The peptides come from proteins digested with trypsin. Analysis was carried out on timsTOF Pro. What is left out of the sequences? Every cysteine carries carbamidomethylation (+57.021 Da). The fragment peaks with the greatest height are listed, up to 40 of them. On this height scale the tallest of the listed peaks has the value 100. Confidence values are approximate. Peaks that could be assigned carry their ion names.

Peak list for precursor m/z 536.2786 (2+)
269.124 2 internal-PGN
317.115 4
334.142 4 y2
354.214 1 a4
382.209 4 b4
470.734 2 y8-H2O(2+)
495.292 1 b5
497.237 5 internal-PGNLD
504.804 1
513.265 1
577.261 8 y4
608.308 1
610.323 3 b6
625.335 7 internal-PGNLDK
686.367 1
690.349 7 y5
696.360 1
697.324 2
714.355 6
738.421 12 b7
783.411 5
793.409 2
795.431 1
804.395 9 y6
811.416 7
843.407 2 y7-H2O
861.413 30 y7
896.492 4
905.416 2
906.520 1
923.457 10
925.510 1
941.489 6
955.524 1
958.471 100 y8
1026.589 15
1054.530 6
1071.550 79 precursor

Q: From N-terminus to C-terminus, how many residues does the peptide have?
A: Residue count: 9.

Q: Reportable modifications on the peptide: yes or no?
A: Negative.

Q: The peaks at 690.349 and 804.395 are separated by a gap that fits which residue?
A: A residue mass of 114.043, that of asparagine (N), matches the observed gap of 114.046.

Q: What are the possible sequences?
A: LPGNLDKWE
Est. probability: 99%
Other candidates: n/a

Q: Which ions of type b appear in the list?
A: b4, b5, b6 and b7.

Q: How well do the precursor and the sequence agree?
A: Compared with the calculated m/z (536.2771), the error amounts to +2.8 ppm.